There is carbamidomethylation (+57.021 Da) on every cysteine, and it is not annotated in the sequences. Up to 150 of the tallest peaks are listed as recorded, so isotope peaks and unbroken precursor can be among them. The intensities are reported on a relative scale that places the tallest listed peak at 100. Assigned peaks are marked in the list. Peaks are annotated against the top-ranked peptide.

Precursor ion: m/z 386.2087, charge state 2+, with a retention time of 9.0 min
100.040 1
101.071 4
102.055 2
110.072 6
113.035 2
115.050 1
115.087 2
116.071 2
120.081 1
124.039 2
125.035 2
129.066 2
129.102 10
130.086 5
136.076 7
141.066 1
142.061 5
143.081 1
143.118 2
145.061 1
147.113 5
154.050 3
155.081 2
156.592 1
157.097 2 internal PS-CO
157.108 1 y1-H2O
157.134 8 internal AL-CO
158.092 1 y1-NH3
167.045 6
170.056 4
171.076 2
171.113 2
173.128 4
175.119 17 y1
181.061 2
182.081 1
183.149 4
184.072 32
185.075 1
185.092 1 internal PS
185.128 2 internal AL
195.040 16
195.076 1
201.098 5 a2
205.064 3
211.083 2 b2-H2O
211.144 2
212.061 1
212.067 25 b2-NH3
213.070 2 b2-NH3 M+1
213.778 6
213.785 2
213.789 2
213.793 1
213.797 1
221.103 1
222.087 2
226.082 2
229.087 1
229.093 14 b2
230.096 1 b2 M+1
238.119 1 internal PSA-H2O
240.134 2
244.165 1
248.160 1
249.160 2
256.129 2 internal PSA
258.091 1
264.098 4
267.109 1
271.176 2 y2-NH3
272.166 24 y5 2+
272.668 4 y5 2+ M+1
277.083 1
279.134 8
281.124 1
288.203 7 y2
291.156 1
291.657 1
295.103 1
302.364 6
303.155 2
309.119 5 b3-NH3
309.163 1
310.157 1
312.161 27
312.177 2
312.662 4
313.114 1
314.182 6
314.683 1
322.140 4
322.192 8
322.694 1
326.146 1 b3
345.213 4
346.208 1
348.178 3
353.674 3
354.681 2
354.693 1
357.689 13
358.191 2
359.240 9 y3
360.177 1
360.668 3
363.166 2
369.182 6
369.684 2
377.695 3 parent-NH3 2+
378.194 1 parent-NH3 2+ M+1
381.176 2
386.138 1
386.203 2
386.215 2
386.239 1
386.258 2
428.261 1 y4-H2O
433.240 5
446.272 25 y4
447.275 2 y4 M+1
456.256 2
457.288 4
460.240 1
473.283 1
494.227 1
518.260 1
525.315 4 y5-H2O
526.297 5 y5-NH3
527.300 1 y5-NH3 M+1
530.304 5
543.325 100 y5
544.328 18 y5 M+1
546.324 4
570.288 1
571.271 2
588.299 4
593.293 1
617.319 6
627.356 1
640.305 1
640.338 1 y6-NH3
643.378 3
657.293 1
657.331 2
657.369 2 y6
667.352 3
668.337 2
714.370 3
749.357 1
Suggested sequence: NNPSALR
How sure: confident
PTMs: none
Explained intensity: 46%
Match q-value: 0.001
Specificity: one end was not made by the enzyme
Order not shown by the fragments: none

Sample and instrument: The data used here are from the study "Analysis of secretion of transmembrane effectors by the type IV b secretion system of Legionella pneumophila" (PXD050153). Taxonomy: Legionella pneumophila. For digestion, trypsin was used. Instrument and fragmentation method: Q Exactive, HCD.